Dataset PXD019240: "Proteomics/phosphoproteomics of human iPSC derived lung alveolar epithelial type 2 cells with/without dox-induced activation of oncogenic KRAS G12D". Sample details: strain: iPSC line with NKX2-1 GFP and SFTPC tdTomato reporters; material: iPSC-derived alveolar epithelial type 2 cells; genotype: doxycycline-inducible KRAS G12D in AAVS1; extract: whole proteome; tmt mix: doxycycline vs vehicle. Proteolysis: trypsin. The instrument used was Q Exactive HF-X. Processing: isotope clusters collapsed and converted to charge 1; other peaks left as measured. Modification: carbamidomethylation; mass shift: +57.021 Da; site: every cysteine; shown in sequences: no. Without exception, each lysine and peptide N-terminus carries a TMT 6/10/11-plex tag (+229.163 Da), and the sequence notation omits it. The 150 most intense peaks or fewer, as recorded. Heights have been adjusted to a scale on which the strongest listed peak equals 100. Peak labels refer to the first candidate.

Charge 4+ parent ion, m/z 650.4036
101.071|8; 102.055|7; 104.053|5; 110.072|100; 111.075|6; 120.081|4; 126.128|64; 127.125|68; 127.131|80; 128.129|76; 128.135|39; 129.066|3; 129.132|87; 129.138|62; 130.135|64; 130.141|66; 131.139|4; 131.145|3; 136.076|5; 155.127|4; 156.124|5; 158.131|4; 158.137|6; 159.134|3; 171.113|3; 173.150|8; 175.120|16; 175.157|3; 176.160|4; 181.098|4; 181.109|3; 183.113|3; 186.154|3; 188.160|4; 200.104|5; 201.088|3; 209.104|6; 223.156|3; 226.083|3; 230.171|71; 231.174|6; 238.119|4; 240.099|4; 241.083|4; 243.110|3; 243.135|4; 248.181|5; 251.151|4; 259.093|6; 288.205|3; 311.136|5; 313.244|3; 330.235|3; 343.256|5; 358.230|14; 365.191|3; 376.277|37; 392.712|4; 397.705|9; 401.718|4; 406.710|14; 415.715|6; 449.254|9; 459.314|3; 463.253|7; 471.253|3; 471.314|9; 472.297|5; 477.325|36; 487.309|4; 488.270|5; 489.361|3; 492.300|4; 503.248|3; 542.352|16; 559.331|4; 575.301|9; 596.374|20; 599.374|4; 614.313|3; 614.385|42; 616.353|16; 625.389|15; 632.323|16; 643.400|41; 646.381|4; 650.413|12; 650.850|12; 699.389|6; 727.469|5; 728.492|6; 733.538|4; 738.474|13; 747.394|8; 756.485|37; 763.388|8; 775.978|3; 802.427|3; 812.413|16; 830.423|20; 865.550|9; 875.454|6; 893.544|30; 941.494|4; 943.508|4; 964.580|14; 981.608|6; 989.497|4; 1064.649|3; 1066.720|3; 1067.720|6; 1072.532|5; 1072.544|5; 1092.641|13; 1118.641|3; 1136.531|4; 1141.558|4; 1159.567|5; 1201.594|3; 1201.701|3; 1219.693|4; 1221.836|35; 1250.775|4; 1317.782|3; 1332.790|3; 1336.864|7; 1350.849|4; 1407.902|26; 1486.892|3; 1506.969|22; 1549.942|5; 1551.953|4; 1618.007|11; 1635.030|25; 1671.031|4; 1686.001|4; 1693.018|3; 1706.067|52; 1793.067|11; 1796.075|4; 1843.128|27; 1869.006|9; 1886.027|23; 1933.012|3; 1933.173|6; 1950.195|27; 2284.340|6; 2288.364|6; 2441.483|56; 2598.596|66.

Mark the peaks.
376.277	y1
733.538	y2
1221.836	y4
1336.864	y5
1407.902	y6
1506.969	y7
1635.030	y8
1706.067	y9
1843.128	y10
1064.649	y13 2+
358.230	b1
471.314	b2
542.352	b3
643.400	b4
756.485	b5
893.544	b6
964.580	b7
1092.641	b8
1618.007	y8-NH3
625.389	b4-H2O
738.474	b5-H2O
330.235	a1
728.492	a5
865.550	a6
2598.596	precursor
171.113	internal VA
181.109	internal HA-CO
200.104	internal AQ
209.104	internal HA
223.156	internal LH-CO
251.151	internal LH
101.071	immonium Q
104.053	immonium M
110.072	immonium H
230.171	intact tag
126.128	reporter
127.125	reporter
127.131	reporter
128.129	reporter
128.135	reporter
129.132	reporter
129.138	reporter
130.135	reporter
130.141	reporter
131.139	reporter
131.145	reporter
111.075	immonium H iso1
231.174	intact tag iso1

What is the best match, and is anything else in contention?
QIATLHAQVADMKKK - 99%

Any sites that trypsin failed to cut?
2 in total, after K13 and K14.